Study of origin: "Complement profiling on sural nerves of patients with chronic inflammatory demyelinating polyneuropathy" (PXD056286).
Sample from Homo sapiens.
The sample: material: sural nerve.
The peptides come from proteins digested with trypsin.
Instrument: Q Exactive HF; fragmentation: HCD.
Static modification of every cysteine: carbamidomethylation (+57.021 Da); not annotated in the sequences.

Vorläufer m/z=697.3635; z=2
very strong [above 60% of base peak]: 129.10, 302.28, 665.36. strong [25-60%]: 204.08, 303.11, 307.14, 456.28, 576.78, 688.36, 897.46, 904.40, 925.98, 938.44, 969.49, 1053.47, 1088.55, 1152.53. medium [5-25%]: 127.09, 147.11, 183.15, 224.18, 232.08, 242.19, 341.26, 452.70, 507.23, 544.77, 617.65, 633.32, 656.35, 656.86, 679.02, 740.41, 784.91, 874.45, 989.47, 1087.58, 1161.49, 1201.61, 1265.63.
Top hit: KLVN[Deamidated]GKM[Oxidation]VAECK
Confidence: 99%
Modifications: deamidation on N4 and oxidation on M7 | Theoretical neutral mass: 1392.7105 Da | Precursor error: +1.4 ppm | Share of listed intensity explained: 60% | Bonds covered: 7 of 11 | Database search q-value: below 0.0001 | Taxon: Homo sapiens | Measured neutral mass: 1392.712 Da | Order not shown by the fragments: G5-V8, A9-E10
What each peak is:
665.36,precursor-CH4SO(2+)
129.10,y1-H2O
307.14,y2
1053.47,y9
456.28,b4
688.36,precursor-H2O(2+)
1152.53,y10
938.44,y8
576.78,y10(2+)
1088.55,y10-CH4SO
989.47,y9-CH4SO
341.26,b3
874.45,y8-CH4SO
147.11,y1
633.32,y11(2+)
224.18,b2-H2O
1087.58,b10
507.23,y4
544.77,y10-CH4SO(2+)
242.19,b2
1265.63,y11